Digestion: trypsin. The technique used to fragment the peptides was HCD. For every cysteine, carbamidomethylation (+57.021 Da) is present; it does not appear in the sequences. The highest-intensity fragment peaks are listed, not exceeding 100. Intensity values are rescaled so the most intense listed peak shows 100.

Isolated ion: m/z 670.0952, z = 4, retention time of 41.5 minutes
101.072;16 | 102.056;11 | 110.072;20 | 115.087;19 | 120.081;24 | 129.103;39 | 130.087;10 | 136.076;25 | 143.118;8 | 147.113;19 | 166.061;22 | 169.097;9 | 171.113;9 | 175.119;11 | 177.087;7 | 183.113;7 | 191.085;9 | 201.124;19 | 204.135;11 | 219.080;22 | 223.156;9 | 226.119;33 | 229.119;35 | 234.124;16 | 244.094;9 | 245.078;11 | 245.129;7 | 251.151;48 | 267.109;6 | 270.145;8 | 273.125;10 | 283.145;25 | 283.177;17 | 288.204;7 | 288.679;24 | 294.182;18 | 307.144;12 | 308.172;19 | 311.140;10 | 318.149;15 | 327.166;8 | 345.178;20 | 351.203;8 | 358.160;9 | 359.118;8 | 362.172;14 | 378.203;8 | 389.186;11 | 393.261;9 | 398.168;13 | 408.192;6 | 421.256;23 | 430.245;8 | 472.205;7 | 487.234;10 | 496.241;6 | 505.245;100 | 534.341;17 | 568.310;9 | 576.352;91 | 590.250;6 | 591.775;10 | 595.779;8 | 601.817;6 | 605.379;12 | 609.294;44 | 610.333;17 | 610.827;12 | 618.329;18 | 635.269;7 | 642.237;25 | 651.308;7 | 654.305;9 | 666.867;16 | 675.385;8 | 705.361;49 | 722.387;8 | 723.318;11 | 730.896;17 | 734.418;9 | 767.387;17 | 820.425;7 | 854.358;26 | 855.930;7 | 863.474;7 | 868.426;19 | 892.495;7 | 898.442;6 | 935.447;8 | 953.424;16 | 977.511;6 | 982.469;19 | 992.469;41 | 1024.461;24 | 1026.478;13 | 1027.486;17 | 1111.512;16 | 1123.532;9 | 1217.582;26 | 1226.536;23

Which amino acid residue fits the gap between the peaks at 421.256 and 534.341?
Subtraction gives 113.085, which matches the residue mass of leucine or isoleucine (L/I) (113.084).

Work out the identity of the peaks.
147.113 y1 +K, 294.182 y2 +F, 576.352 y5 +PGK, 288.679 y5^2+, 820.425 y7 +ED, 935.447 y8 +D, 992.469 y9 +G, 1217.582 y11 +PQ, 609.294 y11^2+, 251.151 b2 +IH, 308.172 b3 +G, 421.256 b4 +I, 534.341 b5 +I, 605.379 b6 +A, 734.418 b7 +E, 977.511 b9 +EN, 666.867 b12^2+ +KNL, 730.896 b13^2+ +Q, 129.103 y1-18, 130.087 y1-17, 601.817 b11-17^2+, 722.387 b13-17^2+, 223.156 a2, 393.261 a4, 283.177 int. PGK, 398.168 int. PQGD, 430.245 int. PGKF, 642.237 int. PQGDED, 101.072 imm. Q, 102.056 imm. E, 110.072 imm. H, 120.081 imm. F

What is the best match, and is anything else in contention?
- IHGIIAEENKNLQPQGDEDPGKFK | high, 99%

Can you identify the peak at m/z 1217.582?
For m/z 1217.582, the assignment is y11: the last 11 residues (PQGDEDPGKFK), charge 1+.

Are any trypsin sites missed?
The sequence shows 2: after K10 and K22.

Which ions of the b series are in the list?
b2, b3, b4, b5, b6, b7, b9, b12 and b13.